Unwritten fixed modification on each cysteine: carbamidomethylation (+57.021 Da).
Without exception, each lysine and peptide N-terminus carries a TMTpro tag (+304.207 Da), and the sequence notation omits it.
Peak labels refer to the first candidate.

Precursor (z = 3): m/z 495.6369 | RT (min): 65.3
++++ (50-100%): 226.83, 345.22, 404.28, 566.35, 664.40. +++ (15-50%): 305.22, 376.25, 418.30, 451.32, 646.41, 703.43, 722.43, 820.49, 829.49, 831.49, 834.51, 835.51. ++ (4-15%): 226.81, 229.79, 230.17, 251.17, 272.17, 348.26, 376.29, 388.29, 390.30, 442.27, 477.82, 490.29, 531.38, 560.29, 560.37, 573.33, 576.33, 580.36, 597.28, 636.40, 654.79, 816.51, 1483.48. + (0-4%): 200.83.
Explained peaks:
- 451.32: y1
- 566.35: y2
- 722.43: y4
- 404.28: b1
- 664.40: b3
- 820.49: b5
- 376.29: a1
- 636.40: a3
- 305.22: tag ion
Candidate: VPYVGVDK (almost certain)
Modifications: only the fixed ones
Elemental formula: C57[13C]14H115N11[15N]4O18
Calculated mass: 1483.8896 Da
Backbone bonds with an ion: 6 of 7
Observed mass: 1483.889 Da

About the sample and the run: Cleavage enzyme: trypsin. The instrument in this experiment was Orbitrap Fusion Lumos.